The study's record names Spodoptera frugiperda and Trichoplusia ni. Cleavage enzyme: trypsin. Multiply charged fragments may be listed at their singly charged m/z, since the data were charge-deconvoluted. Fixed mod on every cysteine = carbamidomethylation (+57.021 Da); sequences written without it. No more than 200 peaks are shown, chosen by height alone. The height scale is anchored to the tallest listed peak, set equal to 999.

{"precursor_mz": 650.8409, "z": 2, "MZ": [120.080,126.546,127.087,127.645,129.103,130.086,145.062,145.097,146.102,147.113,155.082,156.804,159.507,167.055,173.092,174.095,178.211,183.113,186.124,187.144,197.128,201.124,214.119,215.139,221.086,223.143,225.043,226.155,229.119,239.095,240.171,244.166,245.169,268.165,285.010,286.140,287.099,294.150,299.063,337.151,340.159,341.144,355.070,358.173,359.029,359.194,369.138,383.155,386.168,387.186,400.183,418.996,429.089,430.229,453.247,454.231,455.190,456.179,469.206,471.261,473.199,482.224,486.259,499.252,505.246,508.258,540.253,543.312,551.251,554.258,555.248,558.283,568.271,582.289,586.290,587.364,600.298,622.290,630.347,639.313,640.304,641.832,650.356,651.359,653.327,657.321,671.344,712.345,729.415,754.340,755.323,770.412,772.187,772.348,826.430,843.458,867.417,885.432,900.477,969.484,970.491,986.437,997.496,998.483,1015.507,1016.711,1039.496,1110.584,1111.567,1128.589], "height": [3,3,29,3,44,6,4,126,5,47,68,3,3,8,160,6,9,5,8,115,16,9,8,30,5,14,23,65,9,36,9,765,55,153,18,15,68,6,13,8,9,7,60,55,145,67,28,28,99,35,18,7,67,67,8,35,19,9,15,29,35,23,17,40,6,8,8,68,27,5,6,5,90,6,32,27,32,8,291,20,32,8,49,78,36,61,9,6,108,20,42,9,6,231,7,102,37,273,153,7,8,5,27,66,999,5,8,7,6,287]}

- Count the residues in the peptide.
  It has 13 residues.

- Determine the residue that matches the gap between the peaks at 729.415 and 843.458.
  Difference 114.043, in line with asparagine (N) (residue mass 114.043).

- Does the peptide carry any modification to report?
  Yes, list deamidation on N4.

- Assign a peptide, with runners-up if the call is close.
  ATLN(deam)GNVSLADPK
How sure: near certain

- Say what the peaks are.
  - 1015.507: y(10)
- 244.166: y(2)
- 630.347: y(6)
- 1128.589: y(11)
- 173.092: b(2)
- 900.477: y(9)
- 268.165: b(3)-H2O
- 145.097: a(2)
- 187.144: TL-CO internal
- 729.415: y(7)
- 843.458: y(8)
- 386.168: N(deam)GNV internal
- 287.099: N(deam)GN internal
- 543.312: y(5)
- 155.082: b(2)-H2O
- 430.229: y(4)
- 359.194: y(3)
- 998.483: y(10)-NH3
- 226.155: y(2)-H2O
- 358.173: GNVS internal
- 245.169: y(2)+i
- 147.113: y(1)
- 129.103: y(1)-H2O
- 499.252: y(10)-H2O(2+)
- 653.327: b(7)-H2O
- 387.186: TLN(deam)G internal
- 215.139: TL internal
- 997.496: y(10)-H2O
- 400.183: LN(deam)GN internal
- 197.128: TL-H2O internal
- 286.140: LN(deam)G internal
- 201.124: SL internal
- 229.119: LN(deam) internal
- 214.119: NV internal
- 186.124: NV-CO internal
- 641.832: parent-H2O(2+)
- 508.258: y(10)(2+)
- 1110.584: y(11)-H2O
- 826.430: y(8)-NH3
- 174.095: b(2)+i
- 130.086: y(1)-NH3
- 1111.567: y(11)-NH3
- 554.258: b(6)-H2O
- 183.113: SL-H2O internal
- 146.102: a(2)+i

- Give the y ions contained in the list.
  y1, y2, y3, y4, y5, y6, y7, y8, y9, y10 and y11.

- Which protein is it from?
  Xaa-Pro aminopeptidase 3 (LOC113494580, A0A7E5VKQ5, Trichoplusia ni), residues 222 to 234.

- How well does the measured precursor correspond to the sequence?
  m/z calculated: 650.8408. Resulting error: +0.2 ppm.